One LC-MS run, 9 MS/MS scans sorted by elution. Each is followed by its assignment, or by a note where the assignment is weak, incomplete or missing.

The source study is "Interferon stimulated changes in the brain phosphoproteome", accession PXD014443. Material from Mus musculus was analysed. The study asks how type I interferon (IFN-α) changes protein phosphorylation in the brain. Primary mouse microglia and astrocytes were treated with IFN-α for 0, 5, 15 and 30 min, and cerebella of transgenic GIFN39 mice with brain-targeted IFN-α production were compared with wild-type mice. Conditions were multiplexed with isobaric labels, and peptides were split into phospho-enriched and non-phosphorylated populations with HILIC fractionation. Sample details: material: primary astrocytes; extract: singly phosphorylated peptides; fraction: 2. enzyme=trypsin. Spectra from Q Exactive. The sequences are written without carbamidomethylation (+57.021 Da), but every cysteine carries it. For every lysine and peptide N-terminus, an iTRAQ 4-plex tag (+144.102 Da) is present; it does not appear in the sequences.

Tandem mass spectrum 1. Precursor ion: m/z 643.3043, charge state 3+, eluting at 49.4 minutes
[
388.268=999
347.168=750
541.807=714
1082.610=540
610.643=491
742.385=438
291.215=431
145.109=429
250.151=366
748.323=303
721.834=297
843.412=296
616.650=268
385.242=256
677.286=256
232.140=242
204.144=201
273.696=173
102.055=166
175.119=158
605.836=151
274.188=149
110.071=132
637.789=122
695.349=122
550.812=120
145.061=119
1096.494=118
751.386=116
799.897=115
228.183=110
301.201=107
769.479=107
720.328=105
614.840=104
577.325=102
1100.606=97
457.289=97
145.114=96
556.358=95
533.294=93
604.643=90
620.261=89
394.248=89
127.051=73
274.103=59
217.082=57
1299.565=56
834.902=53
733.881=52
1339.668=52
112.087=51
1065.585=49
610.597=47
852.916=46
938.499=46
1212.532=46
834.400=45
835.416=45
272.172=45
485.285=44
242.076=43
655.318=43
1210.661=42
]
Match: SNGSEGAPSEGRVS[Phospho]PK at M+1, probability 50%
Peak assignments:
m/z 102.06: immonium E
m/z 112.09: immonium R-NH3
m/z 145.11: whole tag
m/z 204.14: a1
m/z 232.14: b1
m/z 274.10: internal GSE
m/z 274.19: y1-NH3
m/z 291.22: y1
m/z 385.24: y6-H3PO4²⁺
m/z 388.27: y2
m/z 457.29: y3-H3PO4
m/z 541.81: y9-H3PO4²⁺
m/z 556.36: y4-H3PO4
m/z 577.33: y10-H3PO4²⁺
m/z 605.84: y11-H3PO4²⁺
m/z 742.39: y14-H3PO4²⁺
m/z 769.48: y6-H3PO4
m/z 1082.61: y9-H3PO4
m/z 1210.66: y11-H3PO4

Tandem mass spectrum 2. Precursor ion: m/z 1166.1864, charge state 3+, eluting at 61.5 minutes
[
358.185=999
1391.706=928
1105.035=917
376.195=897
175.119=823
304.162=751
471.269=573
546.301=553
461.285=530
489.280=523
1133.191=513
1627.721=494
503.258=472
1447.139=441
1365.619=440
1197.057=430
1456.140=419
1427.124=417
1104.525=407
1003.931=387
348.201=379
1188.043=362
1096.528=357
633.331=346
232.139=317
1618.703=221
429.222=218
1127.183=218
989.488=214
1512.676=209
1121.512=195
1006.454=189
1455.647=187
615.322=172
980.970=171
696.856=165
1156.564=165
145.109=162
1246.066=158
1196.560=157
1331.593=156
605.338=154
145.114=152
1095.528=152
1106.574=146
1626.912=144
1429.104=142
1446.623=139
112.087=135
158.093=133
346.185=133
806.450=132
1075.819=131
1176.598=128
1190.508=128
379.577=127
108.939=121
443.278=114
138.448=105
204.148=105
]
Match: SGSLGSSNGDS[Phospho]DTEREVSDSQAGQNTKEER at M+1, probability 45%; or SGSLGSSNGDSDT[Phospho]EREVSDSQAGQNTKEER at M+1, probability 25%; or SGSLGSSNGDSDTEREVS[Phospho]DSQAGQNTKEER at M+1, probability 15%
The site of the modification is ambiguous.
Peak assignments (top candidate):
m/z 112.09: immonium R-NH3
m/z 145.11: whole tag
m/z 158.09: y1-NH3
m/z 175.12: y1
m/z 204.15: a1
m/z 232.14: b1
m/z 304.16: y2
m/z 348.20: a3
m/z 358.19: b3-H2O
m/z 376.20: b3
m/z 461.29: a4
m/z 471.27: b4-H2O
m/z 489.28: b4
m/z 546.30: b5
m/z 605.34: a6
m/z 615.32: b6-H2O
m/z 633.33: b6
m/z 806.45: y5
m/z 980.97: y16-NH3²⁺
m/z 989.49: y16²⁺
m/z 1003.93: b19-H3PO4²⁺
m/z 1006.45: b10
m/z 1095.53: y18-H2O²⁺
m/z 1104.53: y18²⁺
m/z 1105.04: y18²⁺ 13C
m/z 1133.19: prec-H3PO4³⁺
m/z 1176.60: y9
m/z 1190.51: b12-H3PO4
m/z 1196.56: y20-H3PO4²⁺
m/z 1197.06: y20-H3PO4²⁺ 13C
m/z 1391.71: y11

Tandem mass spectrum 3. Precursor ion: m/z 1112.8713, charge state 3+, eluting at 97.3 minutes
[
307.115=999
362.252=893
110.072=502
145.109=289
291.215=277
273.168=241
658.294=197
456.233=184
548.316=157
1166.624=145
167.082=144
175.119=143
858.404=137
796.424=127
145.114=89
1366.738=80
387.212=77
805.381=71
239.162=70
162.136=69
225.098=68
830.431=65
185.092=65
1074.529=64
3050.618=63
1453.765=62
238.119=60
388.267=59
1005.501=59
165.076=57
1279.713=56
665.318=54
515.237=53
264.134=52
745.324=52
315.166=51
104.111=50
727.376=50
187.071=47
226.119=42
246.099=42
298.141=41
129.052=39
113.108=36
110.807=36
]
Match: QNS[Phospho]SDSISSLNSITSHSSIGSSKDADAK at M+1, probability 70%; or QNSS[Phospho]DSISSLNSITSHSSIGSSKDADAK at M+1, probability 5%; or QNS[Phospho]SDSISSLN[Deamidated]SITSHSSIGSSKDADAK, probability 5%
Peak assignments (top candidate):
m/z 110.07: immonium H
m/z 145.11: whole tag
m/z 187.07: internal DA
m/z 225.10: internal SH
m/z 273.17: b1
m/z 291.22: y1
m/z 315.17: internal SLN
m/z 362.25: y2
m/z 387.21: b2
m/z 456.23: b3-H3PO4
m/z 548.32: y4
m/z 658.29: b5-H3PO4
m/z 745.32: b6-H3PO4
m/z 830.43: y14-H2O²⁺
m/z 858.40: b7-H3PO4
m/z 1166.62: y9
m/z 1279.71: y10
m/z 1366.74: y11
m/z 1453.77: y12

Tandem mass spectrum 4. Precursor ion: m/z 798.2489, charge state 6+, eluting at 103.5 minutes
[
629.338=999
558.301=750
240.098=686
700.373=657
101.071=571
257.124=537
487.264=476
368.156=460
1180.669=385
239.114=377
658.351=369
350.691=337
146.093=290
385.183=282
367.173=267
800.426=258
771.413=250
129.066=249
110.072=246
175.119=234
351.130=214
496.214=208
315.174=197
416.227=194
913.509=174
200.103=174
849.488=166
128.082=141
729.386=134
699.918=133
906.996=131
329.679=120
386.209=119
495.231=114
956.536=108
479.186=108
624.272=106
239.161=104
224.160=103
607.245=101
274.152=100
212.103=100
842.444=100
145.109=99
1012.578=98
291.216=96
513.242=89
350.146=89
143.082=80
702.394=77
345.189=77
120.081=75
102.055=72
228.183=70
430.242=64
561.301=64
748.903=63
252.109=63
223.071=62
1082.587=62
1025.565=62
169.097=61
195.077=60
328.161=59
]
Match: EAAAAAAAAQQQQQQQQQQQQQLNHVDGSTKPAVLAAPSGLER at M+2, probability 90%
Peak assignments:
m/z 101.07: immonium Q
m/z 102.06: immonium E
m/z 110.07: immonium H
m/z 143.08: internal AA
m/z 145.11: whole tag
m/z 169.10: internal PA
m/z 175.12: y1
m/z 200.10: internal AQ
m/z 252.11: internal NH
m/z 257.12: internal QQ
m/z 274.15: b1
m/z 328.16: internal AQQ
m/z 329.68: y6²⁺
m/z 345.19: b2
m/z 385.18: internal QQQ
m/z 416.23: b3
m/z 487.26: b4
m/z 513.24: internal QQQQ
m/z 558.30: b5
m/z 561.30: y5
m/z 629.34: b6
m/z 658.35: y6
m/z 700.37: b7
m/z 729.39: y7
m/z 771.41: b8
m/z 800.43: y8
m/z 842.44: b9
m/z 849.49: y16²⁺
m/z 907.00: y17²⁺
m/z 913.51: y9
m/z 956.54: y18²⁺
m/z 1012.58: y10
m/z 1180.67: y12

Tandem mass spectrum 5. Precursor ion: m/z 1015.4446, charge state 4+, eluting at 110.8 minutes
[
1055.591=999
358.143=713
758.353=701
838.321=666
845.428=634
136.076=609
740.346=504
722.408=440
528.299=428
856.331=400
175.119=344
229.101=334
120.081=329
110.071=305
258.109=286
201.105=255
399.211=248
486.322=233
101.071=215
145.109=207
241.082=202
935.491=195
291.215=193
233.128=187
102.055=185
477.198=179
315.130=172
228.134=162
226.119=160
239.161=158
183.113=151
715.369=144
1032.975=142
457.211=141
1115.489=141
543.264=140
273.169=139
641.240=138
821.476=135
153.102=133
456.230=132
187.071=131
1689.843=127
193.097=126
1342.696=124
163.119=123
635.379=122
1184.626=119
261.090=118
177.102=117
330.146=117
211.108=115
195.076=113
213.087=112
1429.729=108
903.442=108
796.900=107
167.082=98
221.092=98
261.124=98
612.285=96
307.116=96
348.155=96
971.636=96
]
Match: QGS[Phospho]GSSQPMEVQEGYGFGSDDPYSSAEPHVSGMKR at M+2, probability 70%; or QGSGS[Phospho]SQPMEVQEGYGFGSDDPYSSAEPHVSGMKR at M+2, probability 10%; or QGS[Phospho]GSSQPMEVQ[Deamidated]EGYGFGSDDPYSSAEPHVSGMKR at M+1, probability 10%
Peak assignments (top candidate):
m/z 101.07: immonium Q
m/z 102.06: immonium E
m/z 110.07: immonium H
m/z 120.08: immonium F
m/z 136.08: immonium Y
m/z 145.11: whole tag
m/z 175.12: y1
m/z 187.07: internal EG
m/z 193.10: internal GY-CO
m/z 201.11: internal PM-CO
m/z 213.09: internal DP
m/z 221.09: internal GY
m/z 226.12: internal QP
m/z 228.13: internal VQ
m/z 229.10: internal PM
m/z 233.13: internal PY-CO
m/z 258.11: internal QE
m/z 261.09: internal ME
m/z 261.12: internal PY
m/z 273.17: b1
m/z 315.13: internal QEG
m/z 330.15: internal PYS-H2O
m/z 348.16: internal PYS
m/z 358.14: internal PME
m/z 399.21: b3-H3PO4
m/z 456.23: b4-H3PO4
m/z 457.21: internal PMEV
m/z 528.30: y8²⁺
m/z 543.26: b5-H3PO4
m/z 635.38: y4
m/z 641.24: b5
m/z 715.37: y12²⁺
m/z 722.41: y5
m/z 758.35: b7-H3PO4
m/z 796.90: y13²⁺
m/z 821.48: y6
m/z 838.32: b7-H2O
m/z 845.43: y14²⁺
m/z 856.33: b7
m/z 1055.59: y8
m/z 1115.49: b10-H3PO4
m/z 1184.63: y9
m/z 1342.70: y11
m/z 1429.73: y12
m/z 1689.84: y14

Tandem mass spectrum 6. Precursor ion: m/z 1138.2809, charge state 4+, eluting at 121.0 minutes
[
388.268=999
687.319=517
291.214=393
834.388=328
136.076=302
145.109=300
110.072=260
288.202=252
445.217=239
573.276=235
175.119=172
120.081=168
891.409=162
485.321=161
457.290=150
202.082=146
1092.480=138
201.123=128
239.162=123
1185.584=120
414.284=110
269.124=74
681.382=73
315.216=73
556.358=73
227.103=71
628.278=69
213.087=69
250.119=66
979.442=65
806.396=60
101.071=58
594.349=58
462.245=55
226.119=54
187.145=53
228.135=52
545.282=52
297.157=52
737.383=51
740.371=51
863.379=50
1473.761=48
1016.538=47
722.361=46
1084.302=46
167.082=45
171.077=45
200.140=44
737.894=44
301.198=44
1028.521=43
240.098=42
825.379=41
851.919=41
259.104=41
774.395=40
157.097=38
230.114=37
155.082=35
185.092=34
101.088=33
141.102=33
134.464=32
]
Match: DANQNFGSNYNSGQTLNLSLDLTHNNGKFNSDSHS[Phospho]PK at M+2, probability 90%
Peak assignments:
m/z 101.07: immonium Q
m/z 110.07: immonium H
m/z 120.08: immonium F
m/z 136.08: immonium Y
m/z 145.11: whole tag
m/z 200.14: internal LN-CO
m/z 201.12: internal LS
m/z 202.08: internal SN
m/z 228.14: internal LN
m/z 230.11: internal QT
m/z 259.10: internal GSN
m/z 291.21: y1
m/z 388.27: y2
m/z 445.22: b3
m/z 457.29: y3-H3PO4
m/z 545.28: a4
m/z 573.28: b4
m/z 594.35: y4-H3PO4
m/z 681.38: y5-H3PO4
m/z 687.32: b5
m/z 737.38: y11-H3PO4²⁺
m/z 806.40: a6
m/z 834.39: b6
m/z 891.41: b7
m/z 1092.48: b9
m/z 1473.76: y11-H3PO4

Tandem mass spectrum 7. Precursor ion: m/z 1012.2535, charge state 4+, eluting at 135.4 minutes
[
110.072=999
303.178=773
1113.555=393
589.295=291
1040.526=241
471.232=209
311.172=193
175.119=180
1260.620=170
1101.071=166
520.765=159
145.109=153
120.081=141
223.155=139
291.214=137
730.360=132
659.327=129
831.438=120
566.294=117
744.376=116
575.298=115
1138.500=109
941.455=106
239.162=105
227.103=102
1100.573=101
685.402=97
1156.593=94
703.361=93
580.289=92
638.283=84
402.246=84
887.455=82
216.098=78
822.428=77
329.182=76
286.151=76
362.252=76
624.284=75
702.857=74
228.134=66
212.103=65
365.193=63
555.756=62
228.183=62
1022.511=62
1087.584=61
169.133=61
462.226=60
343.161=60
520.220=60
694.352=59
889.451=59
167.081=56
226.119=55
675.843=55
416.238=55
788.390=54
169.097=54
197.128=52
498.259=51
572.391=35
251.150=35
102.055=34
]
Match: DRSSS[Phospho]APNVHINTIEPVNIDEKFPEVELQDQR at M+1, probability 40%; or DRSS[Phospho]SAPNVHINTIEPVNIDEKFPEVELQDQR at M+1, probability 25%; or DRS[Phospho]SSAPNVHINTIEPVNIDEKFPEVELQDQR at M+1, probability 20%
The site of the modification is ambiguous.
Peak assignments (top candidate):
m/z 102.06: immonium E
m/z 110.07: immonium H
m/z 120.08: immonium F
m/z 145.11: whole tag
m/z 169.10: internal AP
m/z 169.13: internal PV-CO
m/z 175.12: y1
m/z 197.13: internal PV
m/z 212.10: internal PN
m/z 216.10: internal NT
m/z 223.16: internal HI-CO
m/z 227.10: internal EP
m/z 228.13: internal IN
m/z 251.15: internal HI
m/z 286.15: y2-NH3
m/z 303.18: y2
m/z 311.17: internal PNV
m/z 329.18: internal INT
m/z 343.16: internal NID
m/z 365.19: internal HIN
m/z 402.25: internal EK
m/z 416.24: b2
m/z 471.23: b8-H3PO4²⁺
m/z 520.22: b8²⁺
m/z 520.77: b9-H3PO4²⁺
m/z 589.30: b10-H3PO4²⁺
m/z 638.28: b10²⁺
m/z 659.33: b5-H3PO4
m/z 702.86: b12-H3PO4²⁺
m/z 703.36: b12-H3PO4²⁺ 13C
m/z 730.36: b6-H3PO4
m/z 788.39: y6
m/z 822.43: y12-H2O²⁺
m/z 831.44: y12²⁺
m/z 887.46: y7
m/z 941.46: b8-H3PO4
m/z 1040.53: b9-H3PO4
m/z 1100.57: y17²⁺
m/z 1101.07: y17²⁺ 13C
m/z 1113.56: y9
m/z 1138.50: b9
m/z 1260.62: y10

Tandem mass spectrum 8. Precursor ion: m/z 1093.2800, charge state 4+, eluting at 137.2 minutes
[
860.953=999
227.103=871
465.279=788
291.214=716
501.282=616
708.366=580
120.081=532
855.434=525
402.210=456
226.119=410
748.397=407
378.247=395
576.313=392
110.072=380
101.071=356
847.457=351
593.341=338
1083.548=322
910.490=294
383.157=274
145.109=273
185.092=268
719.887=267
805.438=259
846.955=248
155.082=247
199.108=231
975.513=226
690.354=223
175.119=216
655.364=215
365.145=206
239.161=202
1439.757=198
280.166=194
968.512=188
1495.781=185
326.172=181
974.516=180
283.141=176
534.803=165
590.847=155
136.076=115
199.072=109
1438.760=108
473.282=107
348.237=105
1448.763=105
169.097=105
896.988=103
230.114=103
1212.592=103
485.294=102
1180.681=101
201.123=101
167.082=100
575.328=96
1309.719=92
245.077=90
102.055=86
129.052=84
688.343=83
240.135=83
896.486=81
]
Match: EQVPARELLEEGPQVQPSS[Phospho]EPEVSSTQEDLFDQSSK at M+2, probability 25%; or EQVPARELLEEGPQVQPSSEPEVS[Phospho]STQEDLFDQSSK at M+2, probability 20%; or EQVPARELLEEGPQVQPS[Phospho]SEPEVSSTQEDLFDQSSK at M+2, probability 20%; or EQVPARELLEEGPQVQPSSEPEVSS[Phospho]TQEDLFDQSSK at M+2, probability 20%
The site of the modification is ambiguous.
Peak assignments (top candidate):
m/z 101.07: immonium Q
m/z 102.06: immonium E
m/z 120.08: immonium F
m/z 145.11: whole tag
m/z 155.08: internal GP
m/z 167.08: internal PS-H2O
m/z 169.10: internal PA
m/z 185.09: internal PS
m/z 199.11: internal EP-CO
m/z 226.12: internal PQ
m/z 227.10: internal EP
m/z 230.11: internal TQ
m/z 245.08: internal ED
m/z 283.14: internal GPQ
m/z 291.21: y1
m/z 326.17: internal PEV
m/z 378.25: y2
m/z 402.21: b2
m/z 465.28: y3
m/z 473.28: a3
m/z 501.28: b3
m/z 575.33: y4-H2O
m/z 576.31: y4-NH3
m/z 590.85: b9²⁺
m/z 593.34: y4
m/z 655.36: b10²⁺
m/z 690.35: y5-H2O
m/z 708.37: y5
m/z 719.89: b11²⁺
m/z 748.40: b12²⁺
m/z 855.43: y6
m/z 860.95: b14²⁺
m/z 910.49: b15²⁺
m/z 968.51: y7
m/z 974.52: b16²⁺
m/z 1083.55: y8
m/z 1180.68: b9
m/z 1212.59: y9
m/z 1309.72: b10
m/z 1438.76: b11
m/z 1439.76: b11 13C
m/z 1495.78: b12

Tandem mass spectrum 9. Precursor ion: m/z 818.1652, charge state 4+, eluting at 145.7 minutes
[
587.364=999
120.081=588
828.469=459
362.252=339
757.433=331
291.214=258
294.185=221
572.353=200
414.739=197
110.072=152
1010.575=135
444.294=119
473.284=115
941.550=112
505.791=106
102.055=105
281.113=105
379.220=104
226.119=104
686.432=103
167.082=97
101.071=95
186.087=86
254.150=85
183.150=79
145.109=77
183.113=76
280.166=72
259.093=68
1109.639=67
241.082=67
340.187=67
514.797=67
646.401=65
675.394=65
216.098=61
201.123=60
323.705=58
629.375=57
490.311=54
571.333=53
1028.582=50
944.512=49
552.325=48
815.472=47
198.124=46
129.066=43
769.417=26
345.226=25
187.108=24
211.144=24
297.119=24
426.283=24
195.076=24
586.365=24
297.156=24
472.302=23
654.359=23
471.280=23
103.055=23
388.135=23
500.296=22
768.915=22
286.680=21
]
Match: LSVQGQAISVVGSQSTMS[Phospho]PLEEEVPQAK at M+2, probability 65%; or LSVQGQAISVVGS[Phospho]QSTMSPLEEEVPQAK at M+2, probability 10%; or LSVQGQAISVVGSQS[Phospho]TMSPLEEEVPQAK at M+2, probability 10%; or LSVQGQAISVVGSQST[Phospho]MSPLEEEVPQAK at M+2, probability 5%
The site of the modification is ambiguous.
Peak assignments (top candidate):
m/z 101.07: immonium Q
m/z 102.06: immonium E
m/z 145.11: whole tag
m/z 183.11: internal IS-H2O
m/z 183.15: internal PL-CO
m/z 186.09: internal QG
m/z 187.11: internal SV
m/z 198.12: internal PQ-CO
m/z 201.12: internal IS
m/z 211.14: internal PL
m/z 216.10: internal SQ
m/z 226.12: internal PQ
m/z 241.08: internal EE-H2O
m/z 259.09: internal EE
m/z 291.21: y1
m/z 294.19: y4²⁺
m/z 297.16: internal PQA
m/z 340.19: internal PLE
m/z 345.23: b2
m/z 362.25: y2
m/z 388.14: internal EEE
m/z 426.28: b3-H2O
m/z 444.29: b3
m/z 472.30: y3-H2O
m/z 473.28: y3-NH3
m/z 490.31: y3
m/z 572.35: b4
m/z 587.36: y4
m/z 629.38: b5
m/z 686.43: y5
m/z 757.43: b6
m/z 815.47: y6
m/z 828.47: b7
m/z 941.55: b8
m/z 944.51: y7
m/z 1010.58: b9-H2O
m/z 1028.58: b9
m/z 1109.64: b10-H2O